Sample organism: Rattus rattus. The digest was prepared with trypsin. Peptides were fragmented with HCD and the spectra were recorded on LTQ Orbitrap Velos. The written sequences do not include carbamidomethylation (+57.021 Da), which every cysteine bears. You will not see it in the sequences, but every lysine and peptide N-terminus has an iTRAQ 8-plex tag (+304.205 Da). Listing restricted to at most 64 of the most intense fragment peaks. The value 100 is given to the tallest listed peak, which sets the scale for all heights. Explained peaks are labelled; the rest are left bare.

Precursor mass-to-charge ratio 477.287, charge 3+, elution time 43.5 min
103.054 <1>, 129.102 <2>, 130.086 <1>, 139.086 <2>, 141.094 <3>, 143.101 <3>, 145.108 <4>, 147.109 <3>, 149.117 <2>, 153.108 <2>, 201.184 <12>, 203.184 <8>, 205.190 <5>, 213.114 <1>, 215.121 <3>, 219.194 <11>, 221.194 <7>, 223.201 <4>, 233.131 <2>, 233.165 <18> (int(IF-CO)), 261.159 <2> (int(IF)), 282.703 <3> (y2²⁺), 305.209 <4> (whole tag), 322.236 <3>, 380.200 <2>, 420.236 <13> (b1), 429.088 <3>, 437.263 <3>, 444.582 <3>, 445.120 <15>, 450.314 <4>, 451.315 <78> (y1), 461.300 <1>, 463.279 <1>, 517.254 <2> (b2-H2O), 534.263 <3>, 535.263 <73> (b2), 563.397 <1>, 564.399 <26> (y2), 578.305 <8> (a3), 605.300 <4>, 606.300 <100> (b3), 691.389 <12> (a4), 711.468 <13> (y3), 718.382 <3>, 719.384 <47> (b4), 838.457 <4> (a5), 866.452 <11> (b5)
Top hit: DDAIFIK
ID confidence: very strong
PTMs: only the fixed ones
Calculated mass: 1428.8438 Da
Matched intensity: 77%
From protein: TNF receptor-associated factor (Traf2, B5DFH7)
Residues the ladder does not order: none